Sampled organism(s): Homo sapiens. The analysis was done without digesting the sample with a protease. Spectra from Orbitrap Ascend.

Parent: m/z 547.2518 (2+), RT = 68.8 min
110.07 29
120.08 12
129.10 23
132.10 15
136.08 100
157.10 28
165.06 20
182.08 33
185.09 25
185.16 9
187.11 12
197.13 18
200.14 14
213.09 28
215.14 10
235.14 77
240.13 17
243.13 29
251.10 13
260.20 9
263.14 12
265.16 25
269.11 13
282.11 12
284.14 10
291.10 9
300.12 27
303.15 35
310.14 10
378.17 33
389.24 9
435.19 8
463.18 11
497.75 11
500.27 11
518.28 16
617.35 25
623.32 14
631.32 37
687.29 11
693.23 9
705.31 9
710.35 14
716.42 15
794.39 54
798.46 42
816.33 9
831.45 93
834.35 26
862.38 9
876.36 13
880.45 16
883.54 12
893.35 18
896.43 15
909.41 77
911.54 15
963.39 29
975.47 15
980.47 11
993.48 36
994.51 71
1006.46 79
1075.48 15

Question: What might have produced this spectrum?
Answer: SPDYSLQHF, secure

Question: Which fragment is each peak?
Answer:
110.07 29 immonium H
120.08 12 immonium F
129.10 23 n/a
132.10 15 n/a
136.08 100 immonium Y
157.10 28 a2
165.06 20 n/a
182.08 33 n/a
185.09 25 b2
185.16 9 n/a
187.11 12 n/a
197.13 18 n/a
200.14 14 n/a
213.09 28 n/a
215.14 10 n/a
235.14 77 n/a
240.13 17 n/a
243.13 29 n/a
251.10 13 n/a
260.20 9 n/a
263.14 12 n/a
265.16 25 n/a
269.11 13 n/a
282.11 12 b3-H2O
284.14 10 n/a
291.10 9 n/a
300.12 27 b3
303.15 35 y2
310.14 10 n/a
378.17 33 n/a
389.24 9 n/a
435.19 8 a4
463.18 11 b4
497.75 11 n/a
500.27 11 n/a
518.28 16 n/a
617.35 25 n/a
623.32 14 n/a
631.32 37 y5
687.29 11 n/a
693.23 9 n/a
705.31 9 n/a
710.35 14 n/a
716.42 15 n/a
794.39 54 y6
798.46 42 n/a
816.33 9 n/a
831.45 93 n/a
834.35 26 n/a
862.38 9 n/a
876.36 13 n/a
880.45 16 n/a
883.54 12 n/a
893.35 18 n/a
896.43 15 n/a
909.41 77 y7
911.54 15 n/a
963.39 29 n/a
975.47 15 n/a
980.47 11 n/a
993.48 36 n/a
994.51 71 n/a
1006.46 79 y8
1075.48 15 n/a
Probably co-isolated: VYDVVEEKL [z=2] - 132.10 y1, 260.20 y2, 263.14 b2, 378.17 b3, 389.24 y3, 518.28 y4, 617.35 y5, 716.42 y6, 831.45 y7, 994.51 y8